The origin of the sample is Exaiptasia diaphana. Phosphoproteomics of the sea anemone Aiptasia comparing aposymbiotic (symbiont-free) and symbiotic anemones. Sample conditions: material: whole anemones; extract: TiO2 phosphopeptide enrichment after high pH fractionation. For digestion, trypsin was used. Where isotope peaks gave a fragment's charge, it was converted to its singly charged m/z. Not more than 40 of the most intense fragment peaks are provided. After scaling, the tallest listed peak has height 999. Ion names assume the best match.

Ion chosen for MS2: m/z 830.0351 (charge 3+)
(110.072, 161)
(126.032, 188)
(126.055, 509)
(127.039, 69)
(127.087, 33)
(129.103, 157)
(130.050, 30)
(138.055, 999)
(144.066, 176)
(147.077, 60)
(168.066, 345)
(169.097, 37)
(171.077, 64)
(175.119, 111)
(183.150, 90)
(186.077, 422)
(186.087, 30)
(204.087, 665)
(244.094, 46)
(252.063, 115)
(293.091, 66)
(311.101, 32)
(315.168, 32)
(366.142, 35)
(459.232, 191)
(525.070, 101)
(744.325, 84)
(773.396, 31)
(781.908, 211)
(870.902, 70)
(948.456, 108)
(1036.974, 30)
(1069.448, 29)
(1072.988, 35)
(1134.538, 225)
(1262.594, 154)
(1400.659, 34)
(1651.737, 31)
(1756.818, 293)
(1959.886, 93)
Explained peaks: 175.119: y1 | 948.456: y8 | 1134.538: y9 | 1262.594: y10 | 186.087: b2 | 138.055: HexNAc fragment oxonium | 144.066: HexNAc fragment oxonium | 168.066: HexNAc-2H2O oxonium | 186.077: HexNAc-H2O oxonium | 204.087: HexNAc oxonium | 366.142: HexHexNAc oxonium | 1756.818: Y0 | 1959.886: Y1 | 110.072: imm(H)
Matches:
- N[+730.2644]ATAHQWSQEIMGQR with an M+1 precursor (confidence 0.90)
PTMs: an N-glycan of composition HexNAc2Hex2 on N1 | Chemical formula: C101H159N27O44S | Calculated mass: 2486.0755 Da | Backbone bonds with an ion: 5 of 14 | Protein: NodB homology domain-containing protein (A0A913WZ03) | Organism: Exaiptasia diaphana | Observed mass: 2487.083 Da (M+1 peak) | Order not shown by the fragments: N1-A2, T3-H5, S8-Q14